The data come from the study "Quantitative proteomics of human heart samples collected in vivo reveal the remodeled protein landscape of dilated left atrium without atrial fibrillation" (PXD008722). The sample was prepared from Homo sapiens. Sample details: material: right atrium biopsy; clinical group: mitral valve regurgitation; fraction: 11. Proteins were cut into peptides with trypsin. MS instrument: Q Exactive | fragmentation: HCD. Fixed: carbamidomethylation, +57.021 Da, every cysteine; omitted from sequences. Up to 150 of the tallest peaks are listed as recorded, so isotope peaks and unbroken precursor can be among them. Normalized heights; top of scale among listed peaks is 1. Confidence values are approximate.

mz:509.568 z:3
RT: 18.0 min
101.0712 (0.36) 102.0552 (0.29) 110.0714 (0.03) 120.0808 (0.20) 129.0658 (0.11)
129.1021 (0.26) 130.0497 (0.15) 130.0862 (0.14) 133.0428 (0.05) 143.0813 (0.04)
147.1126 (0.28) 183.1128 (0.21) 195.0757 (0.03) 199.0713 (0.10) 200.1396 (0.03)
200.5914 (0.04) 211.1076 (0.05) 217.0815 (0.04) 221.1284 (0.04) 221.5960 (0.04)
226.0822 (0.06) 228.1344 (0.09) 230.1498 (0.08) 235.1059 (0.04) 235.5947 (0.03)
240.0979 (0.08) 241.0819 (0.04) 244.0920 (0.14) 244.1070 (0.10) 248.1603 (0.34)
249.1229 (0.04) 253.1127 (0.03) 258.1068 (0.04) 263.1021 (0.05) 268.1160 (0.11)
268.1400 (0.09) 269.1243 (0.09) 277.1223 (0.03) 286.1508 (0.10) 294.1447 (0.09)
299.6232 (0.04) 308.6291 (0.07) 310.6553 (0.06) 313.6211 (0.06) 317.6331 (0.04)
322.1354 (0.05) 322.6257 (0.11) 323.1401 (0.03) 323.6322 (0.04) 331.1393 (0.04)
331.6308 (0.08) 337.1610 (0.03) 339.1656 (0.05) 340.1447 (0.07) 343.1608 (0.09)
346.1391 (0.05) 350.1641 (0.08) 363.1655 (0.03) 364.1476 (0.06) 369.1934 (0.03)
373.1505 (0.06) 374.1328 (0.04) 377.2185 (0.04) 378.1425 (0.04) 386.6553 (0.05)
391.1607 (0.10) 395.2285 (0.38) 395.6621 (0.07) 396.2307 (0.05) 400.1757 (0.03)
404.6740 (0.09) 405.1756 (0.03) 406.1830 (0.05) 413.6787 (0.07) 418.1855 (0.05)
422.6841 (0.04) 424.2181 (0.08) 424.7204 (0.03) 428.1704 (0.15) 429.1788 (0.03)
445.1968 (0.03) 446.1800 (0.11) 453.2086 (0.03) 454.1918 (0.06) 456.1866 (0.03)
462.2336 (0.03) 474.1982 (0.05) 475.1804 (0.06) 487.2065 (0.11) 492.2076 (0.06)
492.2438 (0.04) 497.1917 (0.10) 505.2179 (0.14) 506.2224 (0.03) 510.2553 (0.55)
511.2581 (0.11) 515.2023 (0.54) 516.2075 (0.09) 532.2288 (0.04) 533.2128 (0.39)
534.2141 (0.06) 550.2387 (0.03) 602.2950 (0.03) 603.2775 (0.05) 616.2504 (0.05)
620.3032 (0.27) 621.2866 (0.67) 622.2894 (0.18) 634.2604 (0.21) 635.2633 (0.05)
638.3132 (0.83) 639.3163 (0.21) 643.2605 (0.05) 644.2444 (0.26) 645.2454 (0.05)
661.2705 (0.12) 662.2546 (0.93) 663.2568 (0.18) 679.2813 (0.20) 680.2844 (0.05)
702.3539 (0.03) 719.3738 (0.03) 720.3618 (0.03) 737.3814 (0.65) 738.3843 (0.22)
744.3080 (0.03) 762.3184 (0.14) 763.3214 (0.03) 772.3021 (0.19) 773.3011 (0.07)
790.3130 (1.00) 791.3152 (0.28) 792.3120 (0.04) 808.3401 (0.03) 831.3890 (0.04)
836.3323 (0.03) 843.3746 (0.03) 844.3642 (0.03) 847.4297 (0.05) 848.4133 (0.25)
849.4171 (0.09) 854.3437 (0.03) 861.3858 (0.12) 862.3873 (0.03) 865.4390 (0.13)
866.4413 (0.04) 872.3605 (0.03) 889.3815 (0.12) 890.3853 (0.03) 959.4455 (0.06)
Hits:
1. ERCSEQVQDFTK (99%)
Bonds covered: 9 of 11 | Protein: COX assembly mitochondrial protein homolog (CMC1, Q7Z7K0) | Residues whose order the peaks leave open: E1-R2, Q8-D9
Assignments:
b6 790.3130
b5 662.2546
y5 638.3132
y6 737.3814
b4-H2O 515.2023
b4 533.2128
y3 395.2285
Imm-Q 101.0712
y2 248.1603
a1 102.0552
b6 M+1 791.3152
y1 147.1126
y5-H2O 620.3032
b5-H2O 644.2444
y1-H2O 129.1021
y7-NH3 848.4133
y6 M+1 738.3843
a5 634.2604
y5 M+1 639.3163
Imm-F 120.0808
b6-H2O 772.3021
b5 M+1 663.2568
b3-H2O 428.1704
int. QD 244.0920
a4 505.2179
a6 762.3184
y1-NH3 130.0862
y7 865.4390
a7 861.3858
b7 889.3815
b3 446.1800
b5-H2O 2+ 322.6257
b2 286.1508
int. QDF 391.1607
int. SE-H2O 199.0713
b2-NH3 269.1243
int. VQD 343.1608
b2-H2O 268.1400
y7-NH3 M+1 849.4171
b4-H2O M+1 516.2075
int. QV 228.1344
y7-H2O 2+ 424.2181
y2-H2O 230.1498
b5 2+ 331.6308
b6 2+ 395.6621
b6-H2O M+1 773.3011
int. DFT 364.1476
int. QDFT 492.2076
y5-H2O 2+ 310.6553
b4 M+1 534.2141
y3 M+1 396.2307
int. DF 263.1021
y7-H2O 847.4297
b6-H2O 2+ 386.6553
b5-H2O M+1 645.2454
a3 418.1855
Imm-C(cam) 133.0428
int. DFT-H2O 346.1391
a5 M+1 635.2633
int. FT 249.1229
b4-H2O 2+ 258.1068
int. DF-CO 235.1059
int. FT-CO 221.1284
int. SE 217.0815
y4-H2O 492.2438
y3-H2O 377.2185
b6 M+2 792.3120
y7 M+1 866.4413
a6 M+1 763.3214
y7-H2O 2+ M+1 424.7204
a4 M+1 506.2224
a7 M+1 862.3873
int. QV-CO 200.1396
b7 M+1 890.3853
y6-H2O 719.3738
y6-NH3 720.3618
b7 2+ 445.1968
y6 2+ 369.1934
b7-NH3 872.3605